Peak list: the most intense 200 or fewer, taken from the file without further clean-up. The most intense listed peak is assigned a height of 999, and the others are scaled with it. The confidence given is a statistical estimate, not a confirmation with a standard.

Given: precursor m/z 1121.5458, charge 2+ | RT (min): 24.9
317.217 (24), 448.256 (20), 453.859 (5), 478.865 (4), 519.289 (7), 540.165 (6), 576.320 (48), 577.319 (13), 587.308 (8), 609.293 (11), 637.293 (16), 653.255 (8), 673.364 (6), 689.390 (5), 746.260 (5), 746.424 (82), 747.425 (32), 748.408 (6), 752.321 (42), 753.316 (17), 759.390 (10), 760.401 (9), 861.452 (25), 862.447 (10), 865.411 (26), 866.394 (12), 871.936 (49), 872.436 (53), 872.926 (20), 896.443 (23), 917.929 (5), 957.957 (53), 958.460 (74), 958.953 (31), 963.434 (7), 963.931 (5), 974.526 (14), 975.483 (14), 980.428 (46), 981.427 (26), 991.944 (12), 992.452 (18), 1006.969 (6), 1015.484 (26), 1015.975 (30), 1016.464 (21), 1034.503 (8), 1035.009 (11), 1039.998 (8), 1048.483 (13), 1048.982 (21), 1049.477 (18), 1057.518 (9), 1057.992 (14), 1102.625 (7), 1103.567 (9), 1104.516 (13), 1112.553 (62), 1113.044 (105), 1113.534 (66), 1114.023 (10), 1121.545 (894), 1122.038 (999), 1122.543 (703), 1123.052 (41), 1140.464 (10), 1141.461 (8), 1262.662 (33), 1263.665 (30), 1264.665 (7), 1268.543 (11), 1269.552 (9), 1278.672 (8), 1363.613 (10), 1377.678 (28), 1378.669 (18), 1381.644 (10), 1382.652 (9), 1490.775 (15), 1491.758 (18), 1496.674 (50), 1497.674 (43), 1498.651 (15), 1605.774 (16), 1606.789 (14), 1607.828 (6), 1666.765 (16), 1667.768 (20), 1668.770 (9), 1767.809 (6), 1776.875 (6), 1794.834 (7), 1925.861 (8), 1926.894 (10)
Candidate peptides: {"LVDGDHDIDC(cam)KIDGIGAMGLK": 0.99}
PTMs: carbamidomethylation on C10 | Calculated mass: 2241.0770 Da | Error: +0.0 ppm | Matched intensity: 89% | Bonds covered: 18 of 20 | Protein: Protein YjdM (MXAN_6155, Q1CZ87) | Position in protein: 86-106 | Species: Myxococcus xanthus | Observed mass: 2241.077 Da | Order not shown by the fragments: L1-V2, G4-D5
Peak identities:
317.22  y3
448.26  y4
519.29  y5
576.32  y6
577.32  y6 M+1
609.29  a6
637.29  b6
689.39  y7
746.42  y8
747.43  y8 M+1
752.32  b7
861.45  y9
865.41  b8
871.94  y16²⁺
872.44  y16²⁺ M+1
957.96  y18²⁺
958.46  y18²⁺ M+1
963.43  b18²⁺
963.93  b18²⁺ M+1
974.53  y10
980.43  b9
981.43  b9 M+1
991.94  b19²⁺
992.45  b19²⁺ M+1
1006.97  y19-NH3²⁺
1015.48  y19²⁺
1040.00  b20-NH3²⁺
1048.48  b20²⁺
1048.98  b20²⁺ M+1
1049.48  b20²⁺ M+2
1102.63  y11
1112.55  precursor-H2O²⁺
1113.04  precursor-NH3²⁺
1121.55  precursor²⁺
1122.04  precursor²⁺ M+1
1122.54  precursor²⁺ M+2
1123.05  precursor²⁺ M+3
1140.46  b10
1141.46  b10 M+1
1262.66  y12
1263.67  y12 M+1
1264.67  y12 M+2
1268.54  b11
1269.55  b11 M+1
1363.61  b12-H2O
1377.68  y13
1381.64  b12
1382.65  b12 M+1
1490.78  y14
1496.67  b13
1497.67  b13 M+1
1605.77  y15
1606.79  y15 M+1
1666.77  b15
1667.77  b15 M+1
1668.77  b15 M+2
1794.83  b17
1925.86  b18

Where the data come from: The sample was prepared from Myxococcus xanthus DK 1622. Recorded for this sample: strain: DK1622 background; material: cells. Enzymatic digestion was performed using trypsin. Mass spectrometer Orbitrap Exploris 480, fragmentation HCD.